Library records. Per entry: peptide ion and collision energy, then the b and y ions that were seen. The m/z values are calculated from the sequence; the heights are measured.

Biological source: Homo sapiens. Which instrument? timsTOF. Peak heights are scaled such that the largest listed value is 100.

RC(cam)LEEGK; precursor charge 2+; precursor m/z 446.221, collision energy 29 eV
317.1390	43 = b2
430.2231	36 = b3
462.2195	53 = y4
559.2657	66 = b4
688.3083	100 = b5
735.3342	35 = y6
745.3298	37 = b6

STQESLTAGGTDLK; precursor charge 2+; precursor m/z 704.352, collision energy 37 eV
317.1456	63 = b3
446.1881	62 = b4
533.2930	23 = y5
661.3516	100 = y7
762.3992	61 = y8
875.4105	61 = b9
875.4833	39 = y9
962.5153	36 = y10
1091.5579	68 = y11

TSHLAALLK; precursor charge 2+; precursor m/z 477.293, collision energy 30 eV
260.1969	54 = y2
326.1459	30 = b3
373.2809	61 = y3
439.2299	67 = b4
444.3181	37 = y4
510.2671	43 = b5
515.3552	30 = y5
581.3042	100 = b6
628.4392	95 = y6
694.3882	53 = b7
765.4981	31 = y7
807.4723	27 = b8
852.5302	18 = y8

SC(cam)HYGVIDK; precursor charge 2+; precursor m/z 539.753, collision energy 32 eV
262.1397	40 = y2
375.2238	100 = y3
385.1289	20 = b3
531.3137	80 = y5
548.1922	63 = b4
605.2137	53 = b5
694.3770	86 = y6
704.2820	41 = b6
831.4359	100 = y7
932.3931	25 = b8

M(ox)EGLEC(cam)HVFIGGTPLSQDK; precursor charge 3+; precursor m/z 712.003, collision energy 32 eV
334.1067	76 = b3
390.1983	51 = y3
477.2303	66 = y4
486.6993	21 = b8 2+
581.8088	100 = y11 2+
590.3144	39 = y5
616.7756	64 = b10 2+
645.2863	62 = b11 2+
687.3672	60 = y6
724.3209	70 = b13 2+
736.2640	64 = b6
779.8878	10 = y14 2+
788.4149	72 = y7
844.4091	49 = y15 2+
845.4363	51 = y8
873.3229	63 = b7
902.4578	24 = y9
929.4618	72 = y17 2+
1015.5419	30 = y10
1261.6787	37 = y12

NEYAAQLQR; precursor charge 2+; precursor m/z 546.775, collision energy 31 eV
407.1561	57 = b3
416.2616	70 = y3
478.1932	94 = b4
544.3202	57 = y4
615.3573	56 = y5
677.2889	28 = b6
686.3944	31 = y6
849.4577	100 = y7

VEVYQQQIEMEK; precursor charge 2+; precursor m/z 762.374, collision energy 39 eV
229.1183	47 = b2
328.1867	52 = b3
407.1959	100 = y3
491.2500	72 = b4
536.2385	50 = y4
649.3225	58 = y5
777.3811	74 = y6
875.4258	22 = b7
905.4397	46 = y7
1033.4983	32 = y8
1196.5616	38 = y9

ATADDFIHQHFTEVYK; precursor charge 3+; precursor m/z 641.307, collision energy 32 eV
310.1761	71 = y2
409.2445	31 = y3
538.2872	38 = y4
594.7935	100 = y9 2+
621.2515	34 = b6
639.3348	30 = y5
651.3355	27 = y10 2+
724.8697	39 = y11 2+
782.3832	16 = y12 2+
786.4033	28 = y6
839.8967	41 = y13 2+
875.4152	55 = y14 2+
923.4622	19 = y7
925.9390	11 = y15 2+
1051.5208	26 = y8

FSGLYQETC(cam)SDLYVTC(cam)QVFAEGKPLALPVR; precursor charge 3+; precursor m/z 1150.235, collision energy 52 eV
568.2766	100 = b5
649.3850	58 = y12 2+
696.3351	12 = b6
765.4981	29 = y7
1079.6571	24 = y10
1086.4561	28 = b9
1441.2147	32 = y25 2+
1607.7992	46 = y28 2+

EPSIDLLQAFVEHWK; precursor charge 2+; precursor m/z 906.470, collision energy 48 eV
599.2936	96 = y4
698.3621	97 = y5
845.4304	18 = y6
1044.5261	100 = y8
1157.6102	28 = y9
1385.7212	51 = y11

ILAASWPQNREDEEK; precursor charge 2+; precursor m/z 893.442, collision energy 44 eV
227.1754	75 = b2
298.2125	100 = b3
405.1980	75 = y3
520.2249	95 = y4
1144.5229	56 = y9
1330.6022	29 = y10

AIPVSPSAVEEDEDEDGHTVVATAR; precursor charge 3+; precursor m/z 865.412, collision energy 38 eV
282.1812	14 = b3
347.2037	100 = y3
381.2496	36 = b4
427.7458	75 = y8 2+
517.3093	29 = y5
616.3777	23 = y6
652.3665	61 = b7
700.3260	35 = y13 2+
717.4254	74 = y7
723.4036	29 = b8
757.8395	16 = y14 2+
854.4843	50 = y8
911.5057	15 = y9
1026.5327	14 = y10
1063.9773	69 = y20 2+
1107.4933	60 = y21 2+
1155.5753	40 = y11
1205.5538	47 = y23 2+

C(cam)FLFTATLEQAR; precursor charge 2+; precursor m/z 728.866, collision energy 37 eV
308.1064	39 = b2
374.2146	65 = y3
421.1904	68 = b3
568.2588	100 = b4
616.3413	57 = y5
669.3065	37 = b5
717.3890	38 = y6
788.4261	17 = y7
889.4738	99 = y8
1036.5422	61 = y9
1149.6262	32 = y10